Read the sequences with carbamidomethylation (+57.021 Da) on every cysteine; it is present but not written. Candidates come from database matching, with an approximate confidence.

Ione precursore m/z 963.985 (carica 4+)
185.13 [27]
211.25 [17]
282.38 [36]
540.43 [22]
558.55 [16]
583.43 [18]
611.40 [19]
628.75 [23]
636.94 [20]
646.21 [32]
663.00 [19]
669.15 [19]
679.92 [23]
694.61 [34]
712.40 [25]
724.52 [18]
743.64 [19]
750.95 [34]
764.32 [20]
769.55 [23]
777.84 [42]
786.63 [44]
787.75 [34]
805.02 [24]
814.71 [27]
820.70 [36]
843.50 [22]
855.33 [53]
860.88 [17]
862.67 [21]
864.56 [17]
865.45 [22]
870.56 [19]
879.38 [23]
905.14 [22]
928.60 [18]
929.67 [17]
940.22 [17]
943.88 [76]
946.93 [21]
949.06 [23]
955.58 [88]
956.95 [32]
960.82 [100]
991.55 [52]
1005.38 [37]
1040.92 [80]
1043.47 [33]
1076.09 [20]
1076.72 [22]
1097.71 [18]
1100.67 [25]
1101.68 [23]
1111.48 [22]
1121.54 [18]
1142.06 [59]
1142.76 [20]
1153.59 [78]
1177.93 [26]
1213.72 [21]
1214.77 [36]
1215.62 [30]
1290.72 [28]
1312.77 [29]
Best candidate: GMTAGTHGTTFGGNPLAMAVGNAVLDVVLGDGFLAHVER, 90%
Modified residues: none
Chemical formula: C168H266N48O52S2
Calculated monoisotopic mass: 3851.9087 Da
Bond coverage: 15 of 38
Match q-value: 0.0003
From protein: Acetylornithine aminotransferase (argD, A0A2N9AL58)
Residues: 263-301
Precursor neutral mass: 3851.911 Da
Residues whose order the peaks leave open: G1-N14, P15-L16, V20-V24, D26-V27, G32-F33, H36-R39
Peak annotations: y20++ (1040.92) | y22++ (1142.06) | y25+++ (855.33) | b17++ (786.63) | y15++ (820.70) | b16++ (750.95) | y9+ (1043.47) | b14++ (646.21) | y12+ (1312.77) | b14+ (1290.72) | y10+ (1100.67) | y4+ (540.43) | y11+ (1213.72) | y14++ (764.32) | y21++ (1076.09) | y5+ (611.40) | y6+ (724.52) | y8+ (928.60)

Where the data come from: The specimen is from Methylorubrum extorquens PA1. Sample conditions: strain: PA1; material: bacterial cells. Protease for the digest: trypsin. MS instrument: Orbitrap Fusion | fragmentation: HCD. Fragment tolerance: 0.5 m/z.